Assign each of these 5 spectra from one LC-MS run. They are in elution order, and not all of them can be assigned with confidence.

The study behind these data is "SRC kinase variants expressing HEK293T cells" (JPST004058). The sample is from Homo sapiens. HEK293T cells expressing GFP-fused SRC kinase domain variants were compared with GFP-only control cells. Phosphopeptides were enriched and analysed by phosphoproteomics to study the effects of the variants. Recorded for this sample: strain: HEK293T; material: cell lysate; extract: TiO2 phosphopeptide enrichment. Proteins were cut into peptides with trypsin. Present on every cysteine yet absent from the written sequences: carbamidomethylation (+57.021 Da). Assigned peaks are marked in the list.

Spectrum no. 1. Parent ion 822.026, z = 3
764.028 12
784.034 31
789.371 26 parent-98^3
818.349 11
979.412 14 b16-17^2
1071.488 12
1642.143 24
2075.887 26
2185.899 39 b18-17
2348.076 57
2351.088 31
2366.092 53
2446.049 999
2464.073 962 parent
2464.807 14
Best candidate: QPY[Phospho]PSRPPFDNQHSQDLDSR (prob. 0.20); QPYPSRPPFDNQHS[Phospho]QDLDSR (prob. 0.15); QPYPS[Phospho]RPPFDNQHSQDLDSR (prob. 0.15); QPYPSRPPFDNQHSQDLDS[Phospho]R (prob. 0.10)
The site of the modification is ambiguous.

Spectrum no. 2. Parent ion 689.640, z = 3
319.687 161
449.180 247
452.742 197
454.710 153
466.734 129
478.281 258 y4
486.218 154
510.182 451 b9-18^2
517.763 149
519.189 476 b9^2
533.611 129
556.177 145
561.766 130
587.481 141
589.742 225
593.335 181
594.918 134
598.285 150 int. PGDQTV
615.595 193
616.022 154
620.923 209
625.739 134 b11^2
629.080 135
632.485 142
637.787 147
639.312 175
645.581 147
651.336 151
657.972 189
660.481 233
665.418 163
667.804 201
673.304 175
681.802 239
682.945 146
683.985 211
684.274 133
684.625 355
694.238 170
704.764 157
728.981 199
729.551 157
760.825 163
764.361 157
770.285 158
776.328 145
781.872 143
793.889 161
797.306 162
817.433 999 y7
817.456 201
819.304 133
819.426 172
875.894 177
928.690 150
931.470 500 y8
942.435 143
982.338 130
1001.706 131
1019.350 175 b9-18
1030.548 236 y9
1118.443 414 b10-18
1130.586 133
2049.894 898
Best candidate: HY[Phospho]TGPGDQTVNPQNGFVR (prob. 0.60)

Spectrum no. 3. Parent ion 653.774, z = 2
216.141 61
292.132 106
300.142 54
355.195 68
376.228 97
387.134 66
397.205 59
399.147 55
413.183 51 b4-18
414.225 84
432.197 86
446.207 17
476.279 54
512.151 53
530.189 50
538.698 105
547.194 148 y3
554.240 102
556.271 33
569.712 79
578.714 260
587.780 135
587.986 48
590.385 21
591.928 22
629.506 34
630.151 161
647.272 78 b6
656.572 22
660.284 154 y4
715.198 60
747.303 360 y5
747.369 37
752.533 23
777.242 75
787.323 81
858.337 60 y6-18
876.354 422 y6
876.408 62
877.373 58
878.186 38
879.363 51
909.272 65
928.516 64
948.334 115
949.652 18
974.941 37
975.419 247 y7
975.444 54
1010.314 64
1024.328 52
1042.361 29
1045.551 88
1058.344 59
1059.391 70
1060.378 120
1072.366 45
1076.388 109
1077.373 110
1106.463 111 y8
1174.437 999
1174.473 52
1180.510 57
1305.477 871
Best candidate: EAMVESIEY[Phospho]R (prob. 0.99)

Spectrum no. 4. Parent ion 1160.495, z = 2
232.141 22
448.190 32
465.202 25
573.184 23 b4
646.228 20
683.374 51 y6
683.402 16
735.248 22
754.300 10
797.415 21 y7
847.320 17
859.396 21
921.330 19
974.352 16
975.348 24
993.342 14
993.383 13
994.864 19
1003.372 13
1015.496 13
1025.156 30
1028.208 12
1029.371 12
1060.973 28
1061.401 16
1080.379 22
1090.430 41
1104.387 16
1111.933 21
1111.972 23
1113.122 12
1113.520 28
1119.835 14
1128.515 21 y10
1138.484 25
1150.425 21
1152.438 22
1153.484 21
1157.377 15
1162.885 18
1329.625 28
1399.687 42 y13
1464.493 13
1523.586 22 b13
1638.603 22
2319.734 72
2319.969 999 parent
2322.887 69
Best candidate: SLEY[Phospho]CSTASIDSENPPDLNK (prob. 0.75); S[Phospho]LEYCSTASIDSENPPDLNK (prob. 0.05)
The site of the modification is ambiguous.

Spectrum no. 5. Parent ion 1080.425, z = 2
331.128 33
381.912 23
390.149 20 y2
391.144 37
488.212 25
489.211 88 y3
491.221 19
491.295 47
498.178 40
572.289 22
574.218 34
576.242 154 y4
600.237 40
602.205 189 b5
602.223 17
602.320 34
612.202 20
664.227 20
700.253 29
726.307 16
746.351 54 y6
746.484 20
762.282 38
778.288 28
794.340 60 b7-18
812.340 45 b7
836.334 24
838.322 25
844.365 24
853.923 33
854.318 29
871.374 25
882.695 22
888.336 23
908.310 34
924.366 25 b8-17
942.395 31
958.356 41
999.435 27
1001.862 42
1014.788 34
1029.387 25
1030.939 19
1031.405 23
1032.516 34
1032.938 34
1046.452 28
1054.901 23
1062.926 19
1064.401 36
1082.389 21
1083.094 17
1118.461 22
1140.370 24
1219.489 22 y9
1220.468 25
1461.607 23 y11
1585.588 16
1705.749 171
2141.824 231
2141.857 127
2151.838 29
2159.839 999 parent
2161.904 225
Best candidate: DEENNPLET[Phospho]EYGLSVY[Phospho]K (prob. 0.60); DEENNPLETEY[Phospho]GLSVY[Phospho]K (prob. 0.40)
The site of the modification is ambiguous.